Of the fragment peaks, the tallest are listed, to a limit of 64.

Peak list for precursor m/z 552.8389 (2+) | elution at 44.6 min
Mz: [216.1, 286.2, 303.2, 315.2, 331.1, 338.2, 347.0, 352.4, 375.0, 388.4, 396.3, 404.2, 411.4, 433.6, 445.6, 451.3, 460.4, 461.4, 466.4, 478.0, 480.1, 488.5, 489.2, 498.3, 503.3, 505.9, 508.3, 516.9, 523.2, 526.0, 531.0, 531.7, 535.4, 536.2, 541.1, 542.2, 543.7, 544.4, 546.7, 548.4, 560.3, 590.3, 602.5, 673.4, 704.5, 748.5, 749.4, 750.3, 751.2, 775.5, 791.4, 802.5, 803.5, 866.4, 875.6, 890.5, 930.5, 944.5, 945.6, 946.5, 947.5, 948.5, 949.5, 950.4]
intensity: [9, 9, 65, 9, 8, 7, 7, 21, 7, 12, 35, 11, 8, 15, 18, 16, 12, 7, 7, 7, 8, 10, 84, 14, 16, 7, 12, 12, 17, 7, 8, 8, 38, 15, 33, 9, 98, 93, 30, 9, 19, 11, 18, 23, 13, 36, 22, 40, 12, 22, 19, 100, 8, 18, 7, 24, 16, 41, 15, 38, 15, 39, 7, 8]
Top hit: (tmtpro)-ALLAEQR
Estimated confidence: 85%
Modifications: a TMTpro tag on the N-terminus; Molecular formula: C42[13C]7H86N12[15N]2O14; Theoretical neutral mass: 1103.6623 Da; Protein match: Microtubule-associated protein 1A (MAP1A, P78559); Location: 544-550; Residues the ladder does not order: A1-L2
What each peak is:
* 802.5 = b5
* 543.7 = precursor-H2O(2+)
* 489.2 = b2
* 303.2 = y2
* 673.4 = b4
* 602.5 = b3
* 503.3 = y4
* 930.5 = b6
* 286.2 = y2-NH3
* 803.5 = b5 iso1

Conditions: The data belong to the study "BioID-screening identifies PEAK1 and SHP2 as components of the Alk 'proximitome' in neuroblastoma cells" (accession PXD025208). Taxonomy: Homo sapiens. Conditions of this sample: strain: neuroblastoma cell line expressing inducible ALK-BirA*; material: cells; extract: streptavidin pull-down of biotinylated proteins. The peptides come from proteins digested with trypsin. Note that the data were acquired on Orbitrap Fusion Lumos with CID fragmentation. Low-resolution MS/MS; allow 0.5 m/z on fragment masses.